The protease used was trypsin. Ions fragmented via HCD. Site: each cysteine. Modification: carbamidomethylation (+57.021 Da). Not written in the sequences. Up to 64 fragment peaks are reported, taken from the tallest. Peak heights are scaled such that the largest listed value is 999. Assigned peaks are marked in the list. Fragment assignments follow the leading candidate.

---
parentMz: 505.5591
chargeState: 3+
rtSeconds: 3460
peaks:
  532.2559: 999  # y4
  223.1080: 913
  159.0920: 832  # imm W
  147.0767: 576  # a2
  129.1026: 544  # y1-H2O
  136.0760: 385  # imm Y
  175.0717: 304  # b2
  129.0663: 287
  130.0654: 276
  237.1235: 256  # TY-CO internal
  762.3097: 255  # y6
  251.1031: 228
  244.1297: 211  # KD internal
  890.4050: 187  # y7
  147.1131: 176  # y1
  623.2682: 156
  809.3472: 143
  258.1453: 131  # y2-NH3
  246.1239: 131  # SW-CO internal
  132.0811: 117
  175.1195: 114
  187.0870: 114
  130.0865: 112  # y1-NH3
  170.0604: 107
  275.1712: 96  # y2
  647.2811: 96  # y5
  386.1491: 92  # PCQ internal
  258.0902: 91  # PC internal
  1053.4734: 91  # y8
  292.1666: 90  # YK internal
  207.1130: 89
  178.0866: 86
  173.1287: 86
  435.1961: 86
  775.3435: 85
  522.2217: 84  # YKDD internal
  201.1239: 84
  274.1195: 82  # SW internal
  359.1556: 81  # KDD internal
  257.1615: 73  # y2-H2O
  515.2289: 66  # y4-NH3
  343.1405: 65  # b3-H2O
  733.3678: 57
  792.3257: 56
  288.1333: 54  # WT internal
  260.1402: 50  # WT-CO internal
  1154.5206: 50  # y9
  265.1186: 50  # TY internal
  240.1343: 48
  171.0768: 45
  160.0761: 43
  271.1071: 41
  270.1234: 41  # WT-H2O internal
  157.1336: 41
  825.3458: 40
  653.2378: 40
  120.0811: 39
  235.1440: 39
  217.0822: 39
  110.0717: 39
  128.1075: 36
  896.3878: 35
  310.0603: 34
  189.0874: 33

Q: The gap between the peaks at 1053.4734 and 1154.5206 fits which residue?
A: The peaks are 101.0472 apart, matching threonine (T) with residue mass 101.0477.

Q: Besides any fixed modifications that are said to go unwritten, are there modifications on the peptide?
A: No, nothing to report.

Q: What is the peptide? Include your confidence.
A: SSWTYKDDPCQK (99%)

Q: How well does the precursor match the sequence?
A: The deviation from the calculated m/z of 505.5575 is +3.1 ppm.

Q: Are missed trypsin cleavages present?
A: Uncut after K6; total 1.

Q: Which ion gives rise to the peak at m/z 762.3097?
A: Ion: y6. m/z: 762.3097. Corresponds to the last 6 residues (DDPCQK), charge 1+.